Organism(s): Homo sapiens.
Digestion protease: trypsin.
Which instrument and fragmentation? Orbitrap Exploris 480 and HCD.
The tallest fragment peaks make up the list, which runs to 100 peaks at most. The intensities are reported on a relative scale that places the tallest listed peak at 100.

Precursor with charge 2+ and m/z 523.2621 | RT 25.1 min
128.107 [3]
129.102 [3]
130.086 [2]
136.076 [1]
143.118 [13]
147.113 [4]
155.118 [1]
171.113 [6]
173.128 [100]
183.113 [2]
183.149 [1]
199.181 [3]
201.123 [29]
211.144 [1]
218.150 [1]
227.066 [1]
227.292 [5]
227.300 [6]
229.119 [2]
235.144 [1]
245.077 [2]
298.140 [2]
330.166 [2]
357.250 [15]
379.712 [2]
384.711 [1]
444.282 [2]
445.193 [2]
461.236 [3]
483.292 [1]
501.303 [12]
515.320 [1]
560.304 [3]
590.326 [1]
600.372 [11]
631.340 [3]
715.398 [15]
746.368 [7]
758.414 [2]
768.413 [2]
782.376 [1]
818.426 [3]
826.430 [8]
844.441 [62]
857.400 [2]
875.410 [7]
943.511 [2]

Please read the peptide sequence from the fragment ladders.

Precursor: m/z 523.2621; charge: 2+; neutral mass: 1044.510 Da.

Stepping through the y ions from the C-terminus, beginning from water plus a proton (19.018):
y1 147.113: +128.095 = K
y2 218.150: +71.037 = A
y4 461.236: +243.086 = tentatively D + Q, or E + N, or G + W, order unknown
y5 560.304: +99.068 = V
y6 631.340: +71.036 = A
y7 746.368: +115.028 = D
y8 875.410: +129.042 = E
Last y -> MH+ (whole peptide): 170.11 = tentatively A + V, or G + L/I, order unknown

So far the sequence reads <170.11>EDAV<243.086>AK, with masses in place of the unread parts.

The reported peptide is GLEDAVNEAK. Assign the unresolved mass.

Gap 170.11 -> GL (170.106)
Gap 243.086 -> NE (243.086)
Whole peptide: calculated 1044.509 Da, measured 1044.510.

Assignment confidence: very strong
Peak assignments:
- 129.102: y1-H2O
- 130.086: y1-NH3
- 143.118: a2
- 147.113: y1
- 171.113: b2
- 201.123: y2-NH3
- 218.150: y2
- 330.166: y3-NH3
- 461.236: y4
- 560.304: y5
- 631.340: y6
- 746.368: y7
- 857.400: y8-H2O
- 875.410: y8